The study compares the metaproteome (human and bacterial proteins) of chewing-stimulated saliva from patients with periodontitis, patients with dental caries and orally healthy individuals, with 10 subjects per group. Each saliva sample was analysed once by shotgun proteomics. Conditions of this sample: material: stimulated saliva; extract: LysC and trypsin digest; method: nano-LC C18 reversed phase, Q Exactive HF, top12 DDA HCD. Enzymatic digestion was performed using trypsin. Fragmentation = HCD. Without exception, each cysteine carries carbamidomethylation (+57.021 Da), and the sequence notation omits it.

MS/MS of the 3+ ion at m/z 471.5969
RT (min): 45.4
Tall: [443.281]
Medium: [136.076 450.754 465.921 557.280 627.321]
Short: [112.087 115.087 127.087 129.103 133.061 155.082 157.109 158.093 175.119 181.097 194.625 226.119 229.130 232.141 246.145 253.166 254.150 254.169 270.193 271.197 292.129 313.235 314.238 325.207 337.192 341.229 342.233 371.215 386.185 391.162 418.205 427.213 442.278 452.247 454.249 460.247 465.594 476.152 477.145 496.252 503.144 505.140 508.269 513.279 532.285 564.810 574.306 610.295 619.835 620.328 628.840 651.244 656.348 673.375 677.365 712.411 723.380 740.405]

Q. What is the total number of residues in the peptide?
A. Length: 12 residues.

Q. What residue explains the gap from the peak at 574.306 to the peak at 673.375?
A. Between the peaks lies a gap of 99.069, matching valine (V), for which the residue mass is 99.068.

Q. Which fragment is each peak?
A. 175.12 y1 | 232.14 y2 | 194.63 y3++ | 574.31 y5 | 673.38 y6 | 337.19 y6++ | 450.75 y8++ | 508.27 y9++ | 564.81 y10++ | 628.84 y11++ | 513.28 b4 | 627.32 b5 | 740.41 b6 | 619.84 b11++ | 157.11 y1-H2O | 158.09 y1-NH3 | 371.22 y3-NH3 | 557.28 y5-NH3 | 656.35 y6-NH3 | 620.33 y11-NH3++ | 496.25 b4-NH3 | 610.30 b5-NH3 | 723.38 b6-NH3 | 712.41 a6 | 465.59 precursor-H2O+++ | 465.92 precursor-NH3+++ | 112.09 Imm-R-NH3

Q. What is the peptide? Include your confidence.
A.
1. RQLDNIVGERGR 99%

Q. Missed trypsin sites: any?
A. 2: after R1 and R10.

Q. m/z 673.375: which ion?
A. m/z 673.375 is identified as y6, representing the last 6 residues (VGERGR), charge 1+.

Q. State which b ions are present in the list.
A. b4, b5, b6 and b11.

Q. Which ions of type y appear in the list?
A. y1, y2, y3, y5, y6, y8, y9, y10 and y11.